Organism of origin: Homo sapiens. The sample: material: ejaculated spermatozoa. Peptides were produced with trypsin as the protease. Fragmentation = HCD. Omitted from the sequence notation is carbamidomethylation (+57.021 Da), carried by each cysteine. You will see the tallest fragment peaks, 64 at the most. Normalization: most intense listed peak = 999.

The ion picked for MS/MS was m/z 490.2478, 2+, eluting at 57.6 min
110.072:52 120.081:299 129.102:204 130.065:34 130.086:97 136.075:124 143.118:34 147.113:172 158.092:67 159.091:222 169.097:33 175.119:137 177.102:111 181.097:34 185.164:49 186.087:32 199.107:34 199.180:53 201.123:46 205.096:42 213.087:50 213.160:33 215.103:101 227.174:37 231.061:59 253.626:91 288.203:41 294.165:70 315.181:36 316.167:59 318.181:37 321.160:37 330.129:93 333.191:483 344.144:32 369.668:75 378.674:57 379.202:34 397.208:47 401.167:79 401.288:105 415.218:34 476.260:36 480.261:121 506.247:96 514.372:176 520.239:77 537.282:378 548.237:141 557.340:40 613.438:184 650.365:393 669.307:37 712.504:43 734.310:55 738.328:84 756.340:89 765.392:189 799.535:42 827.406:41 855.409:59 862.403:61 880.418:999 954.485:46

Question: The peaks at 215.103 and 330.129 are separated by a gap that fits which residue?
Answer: Delta = 115.026; match: aspartate (D) (residue mass 115.027).

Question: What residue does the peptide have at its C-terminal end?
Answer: The residue is lysine (K).

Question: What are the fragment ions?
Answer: 147.113: y1+ +K, 333.191: y2+ +W, 480.261: y3+ +F, 537.282: y4+ +G, 650.365: y5+ +I, 765.392: y6+ +D, 880.418: y7+ +N[+0.9840], 215.103: b2+ +VN[+0.9840], 330.129: b3+ +D, 129.102: y1-H2O+, 130.086: y1-NH3+, 315.181: y2-H2O+, 316.167: y2-NH3+, 862.403: y7-H2O+, 177.102: int GF-CO, 205.096: int GF, 231.061: int N[+0.9840]D, 318.181: int IGF, 344.144: int N[+0.9840]DI, 401.167: int N[+0.9840]DIG, 120.081: imm. F, 159.091: imm. W

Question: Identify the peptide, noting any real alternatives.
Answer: VN[+0.9840]DIGFWK (99%)

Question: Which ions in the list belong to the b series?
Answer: b2 and b3.

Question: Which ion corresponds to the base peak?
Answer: m/z 880.418, ion y7+, the last 7 residues (NDIGFWK), charge 1+.

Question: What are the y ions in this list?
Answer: y1, y2, y3, y4, y5, y6 and y7.

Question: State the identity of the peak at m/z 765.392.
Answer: m/z: 765.392 | Ion: y6+ | Description: the last 6 residues (DIGFWK), charge 1+